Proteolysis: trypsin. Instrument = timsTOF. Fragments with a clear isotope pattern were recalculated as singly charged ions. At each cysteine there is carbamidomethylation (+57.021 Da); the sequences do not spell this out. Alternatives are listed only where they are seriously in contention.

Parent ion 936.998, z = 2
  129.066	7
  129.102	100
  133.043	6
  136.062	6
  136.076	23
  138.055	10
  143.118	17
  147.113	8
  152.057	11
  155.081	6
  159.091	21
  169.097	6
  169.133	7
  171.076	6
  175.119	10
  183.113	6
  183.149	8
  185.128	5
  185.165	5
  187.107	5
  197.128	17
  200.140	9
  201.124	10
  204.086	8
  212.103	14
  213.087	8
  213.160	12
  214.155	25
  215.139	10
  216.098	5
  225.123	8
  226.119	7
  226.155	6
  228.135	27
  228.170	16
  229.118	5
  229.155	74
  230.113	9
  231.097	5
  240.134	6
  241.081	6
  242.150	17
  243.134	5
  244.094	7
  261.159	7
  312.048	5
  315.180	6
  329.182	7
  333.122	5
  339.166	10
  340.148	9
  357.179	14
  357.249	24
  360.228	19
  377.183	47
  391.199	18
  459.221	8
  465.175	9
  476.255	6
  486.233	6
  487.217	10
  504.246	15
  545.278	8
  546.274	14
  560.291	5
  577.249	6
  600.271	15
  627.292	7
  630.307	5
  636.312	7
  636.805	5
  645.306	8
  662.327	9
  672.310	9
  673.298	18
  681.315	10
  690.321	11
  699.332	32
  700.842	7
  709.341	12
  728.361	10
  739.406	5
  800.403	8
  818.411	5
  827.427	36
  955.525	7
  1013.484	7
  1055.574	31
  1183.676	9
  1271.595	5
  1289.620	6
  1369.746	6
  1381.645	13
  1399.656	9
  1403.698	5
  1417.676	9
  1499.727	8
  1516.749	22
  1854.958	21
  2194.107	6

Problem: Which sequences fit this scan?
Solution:
1) QIDFWKPDSATQVKPL (prob. 99%)

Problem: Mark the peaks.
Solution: 159.09 [immonium W], 214.16 [a2], 225.12 [b2-NH3], 229.16 [y2], 242.15 [b2], 329.18 [a3], 339.17 [b3-H2O], 340.15 [b3-NH3], 357.18 [b3], 357.25 [y3], 486.23 [b4-H2O], 487.22 [b4-NH3], 504.25 [b4], 636.31 [b11-H2O++], 636.81 [b11-NH3++], 645.31 [b11++], 662.33 [a5], 672.31 [b5-H2O], 673.30 [b5-NH3], 690.32 [b5], 709.34 [b12++], 800.40 [b6-H2O], 818.41 [b6], 1013.48 [b8-NH3], 1055.57 [y10], 1183.68 [y11], 1271.60 [b11-H2O], 1289.62 [b11], 1369.75 [y12], 1399.66 [b12-H2O], 1417.68 [b12], 1499.73 [b13-NH3], 1516.75 [b13]

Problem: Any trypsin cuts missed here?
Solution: There are none.

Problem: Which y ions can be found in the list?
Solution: y2, y3, y10, y11 and y12.

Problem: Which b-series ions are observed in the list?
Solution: b2, b3, b4, b5, b6, b11, b12 and b13.

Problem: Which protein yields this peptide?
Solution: Carboxypeptidase B (Cpb1, B2RS76), residues 47 to 62.